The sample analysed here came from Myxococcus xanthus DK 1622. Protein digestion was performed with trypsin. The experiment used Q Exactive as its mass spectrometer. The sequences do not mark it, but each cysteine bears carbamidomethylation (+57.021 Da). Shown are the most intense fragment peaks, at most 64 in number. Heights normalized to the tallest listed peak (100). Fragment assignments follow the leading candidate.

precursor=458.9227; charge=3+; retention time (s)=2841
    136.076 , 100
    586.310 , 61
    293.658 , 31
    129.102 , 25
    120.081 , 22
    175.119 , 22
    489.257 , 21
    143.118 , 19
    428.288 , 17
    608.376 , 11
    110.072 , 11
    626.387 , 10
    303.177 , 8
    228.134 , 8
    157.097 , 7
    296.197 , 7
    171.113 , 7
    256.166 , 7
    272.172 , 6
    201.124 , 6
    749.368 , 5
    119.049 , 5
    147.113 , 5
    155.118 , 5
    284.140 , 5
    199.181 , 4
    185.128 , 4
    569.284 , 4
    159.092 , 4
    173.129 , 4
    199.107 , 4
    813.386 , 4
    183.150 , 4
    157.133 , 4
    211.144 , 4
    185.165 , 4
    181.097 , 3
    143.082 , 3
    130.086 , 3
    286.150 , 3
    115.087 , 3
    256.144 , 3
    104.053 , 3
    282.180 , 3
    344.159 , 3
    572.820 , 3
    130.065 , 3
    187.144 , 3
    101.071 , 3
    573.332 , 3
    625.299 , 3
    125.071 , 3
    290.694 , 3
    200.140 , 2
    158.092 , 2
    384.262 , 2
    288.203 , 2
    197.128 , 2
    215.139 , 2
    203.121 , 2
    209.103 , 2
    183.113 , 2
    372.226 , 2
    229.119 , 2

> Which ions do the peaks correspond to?
  101.071 Imm-Q
  136.076 Imm-Y
  158.092 y1-NH3+
  159.092 Imm-W
  171.113 internal-PT-CO
  173.129 internal-TV-CO
  175.119 y1+
  181.097 internal-PT-H2O
  183.113 internal-TV-H2O
  197.128 internal-VP
  199.107 internal-PT
  201.124 internal-TV
  256.144 internal-PW-CO
  284.140 internal-PW
  286.150 y2-NH3+
  293.658 y4++
  296.197 internal-VVP
  303.177 y2+
  428.288 b4+
  489.257 y3+
  569.284 y4-NH3+
  586.310 y4+
  608.376 b6-H2O+
  626.387 b6+
  749.368 y5+

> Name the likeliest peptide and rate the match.
1. KTVVPTYPWQR: 0.99

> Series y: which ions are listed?
y1, y2, y3, y4 and y5.

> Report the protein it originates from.
Polyketide synthase type I (MXAN_4300, Q1D4E8), residues 797 to 807.

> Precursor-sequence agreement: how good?
The deviation from the calculated m/z of 458.9225 is +0.5 ppm.

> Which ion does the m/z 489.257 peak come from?
m/z 489.257 corresponds to y3+, i.e. the last 3 residues (WQR), charge 1+.